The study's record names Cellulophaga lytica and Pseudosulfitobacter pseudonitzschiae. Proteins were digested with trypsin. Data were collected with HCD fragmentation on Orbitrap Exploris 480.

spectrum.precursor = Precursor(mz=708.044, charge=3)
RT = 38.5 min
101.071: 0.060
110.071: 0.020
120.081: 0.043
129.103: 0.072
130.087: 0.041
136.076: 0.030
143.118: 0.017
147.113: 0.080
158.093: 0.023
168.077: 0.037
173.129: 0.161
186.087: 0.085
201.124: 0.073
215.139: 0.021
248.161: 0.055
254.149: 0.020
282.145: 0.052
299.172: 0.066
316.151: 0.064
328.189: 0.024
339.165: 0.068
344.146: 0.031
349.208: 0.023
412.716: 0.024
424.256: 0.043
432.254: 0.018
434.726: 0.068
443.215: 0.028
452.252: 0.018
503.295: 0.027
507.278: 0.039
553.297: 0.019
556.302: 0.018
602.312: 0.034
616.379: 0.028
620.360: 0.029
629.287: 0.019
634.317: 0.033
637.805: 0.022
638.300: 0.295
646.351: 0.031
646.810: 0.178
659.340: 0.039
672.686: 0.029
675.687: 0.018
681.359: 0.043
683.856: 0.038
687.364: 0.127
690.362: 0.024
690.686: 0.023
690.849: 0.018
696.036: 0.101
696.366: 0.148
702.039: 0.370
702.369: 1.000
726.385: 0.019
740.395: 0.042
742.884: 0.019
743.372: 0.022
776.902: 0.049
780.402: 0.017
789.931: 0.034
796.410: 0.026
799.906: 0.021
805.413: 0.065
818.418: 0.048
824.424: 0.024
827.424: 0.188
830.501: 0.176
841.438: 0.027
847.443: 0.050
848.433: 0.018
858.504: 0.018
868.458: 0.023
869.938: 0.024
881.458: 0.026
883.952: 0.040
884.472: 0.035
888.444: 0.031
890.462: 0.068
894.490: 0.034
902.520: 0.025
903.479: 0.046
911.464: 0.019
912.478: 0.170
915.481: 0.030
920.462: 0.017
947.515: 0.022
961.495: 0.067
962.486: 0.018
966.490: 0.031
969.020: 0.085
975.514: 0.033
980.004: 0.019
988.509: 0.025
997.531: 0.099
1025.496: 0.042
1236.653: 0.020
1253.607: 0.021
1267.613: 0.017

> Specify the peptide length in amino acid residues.
Number of residues: 18.

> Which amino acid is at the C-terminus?
K, that is, lysine.

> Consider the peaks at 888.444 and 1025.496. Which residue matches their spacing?
The match is histidine (H): gap 137.052, residue mass 137.059.

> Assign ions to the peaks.
y(1) +K: 147.11
y(5): 646.35
y(7) +NQ: 888.44
y(8) +H: 1025.50
y(10) +EV: 1253.61
y(11) 2+ +L: 683.86
y(12) 2+ +L: 740.40
y(13) 2+ +V: 789.93
y(14) 2+ +D: 847.44
y(16) 2+ +DL: 961.50
b(2) +SL: 201.12
b(3) +D: 316.15
b(17) 2+: 988.51
y(1)-H2O: 129.10
y(1)-NH3: 130.09
b(16)-H2O 2+: 915.48
b(17)-NH3 2+: 980.00
a(2): 173.13
p-H2O 3+: 702.04
p-NH3 3+: 702.37
internal LDV: 328.19
internal DLD: 344.15
internal DLDV: 443.22
immonium Q: 101.07
immonium H: 110.07

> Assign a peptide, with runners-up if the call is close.
SLDLDVLLEVHNQEELQK (confidence 99%)